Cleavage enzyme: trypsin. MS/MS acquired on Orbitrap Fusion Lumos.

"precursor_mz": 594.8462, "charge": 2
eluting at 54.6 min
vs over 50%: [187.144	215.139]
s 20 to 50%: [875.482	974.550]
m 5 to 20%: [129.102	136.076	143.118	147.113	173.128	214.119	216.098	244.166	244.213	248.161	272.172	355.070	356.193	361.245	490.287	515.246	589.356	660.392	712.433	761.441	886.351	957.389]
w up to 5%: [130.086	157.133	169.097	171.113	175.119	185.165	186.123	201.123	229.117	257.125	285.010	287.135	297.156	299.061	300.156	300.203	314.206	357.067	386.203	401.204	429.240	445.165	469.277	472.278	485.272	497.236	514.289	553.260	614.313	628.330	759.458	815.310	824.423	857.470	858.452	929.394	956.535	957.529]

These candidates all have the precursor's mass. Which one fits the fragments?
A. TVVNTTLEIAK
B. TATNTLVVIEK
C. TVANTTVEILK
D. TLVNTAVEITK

Answer: D (TLVNTAVEITK). Matching b and y ions: 3 for A, 1 for B, 3 for C and 11 for D.

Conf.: 99%
Marked peaks:
147.11 → y1
248.16 → y2
361.25 → y3
490.29 → y4
589.36 → y5
660.39 → y6
761.44 → y7
875.48 → y8
974.55 → y9
215.14 → b2
314.21 → b3
129.10 → y1-H2O
130.09 → y1-NH3
472.28 → y4-H2O
857.47 → y8-H2O
858.45 → y8-NH3
429.24 → y8-H2O++
956.54 → y9-H2O
957.53 → y9-NH3
187.14 → a2
143.12 → internal AV-CO
171.11 → internal AV
186.12 → internal VN-CO
201.12 → internal VE-CO
214.12 → internal VN
216.10 → internal NT
229.12 → internal VE
287.14 → internal NTA
300.16 → internal AVE
386.20 → internal VNTA
401.20 → internal TAVE
Probable co-eluting peptide: FC(+57.02)HPSADAAIGAQVIPK [z=3] - y2 244.17, b3 445.17, y7 712.43, b7 815.31, b8 886.35, b9 957.39